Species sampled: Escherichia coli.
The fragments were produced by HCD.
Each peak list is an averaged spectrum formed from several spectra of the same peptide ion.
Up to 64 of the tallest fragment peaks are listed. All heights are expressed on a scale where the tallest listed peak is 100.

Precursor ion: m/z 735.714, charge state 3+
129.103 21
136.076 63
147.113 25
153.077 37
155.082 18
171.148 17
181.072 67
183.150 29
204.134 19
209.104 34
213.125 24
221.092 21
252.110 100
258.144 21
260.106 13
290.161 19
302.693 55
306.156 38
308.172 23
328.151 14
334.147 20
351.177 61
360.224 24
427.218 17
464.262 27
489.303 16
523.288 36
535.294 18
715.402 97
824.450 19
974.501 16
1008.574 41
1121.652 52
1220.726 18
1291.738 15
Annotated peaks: 715.40 is y6, 136.08 is imm. Y, 147.11 is y1, 129.10 is y1-H2O, 221.09 is b2, 258.14 is y2-NH3, 489.30 is y4, 328.15 is int(PET)
Assignment: YGIIGPIYPQEMQPETLQK (probable)
PTMs: none; Matched intensity: 24%; Residues the ladder does not order: Y1-G2, I3-Q13, P14-E15, T16-Q18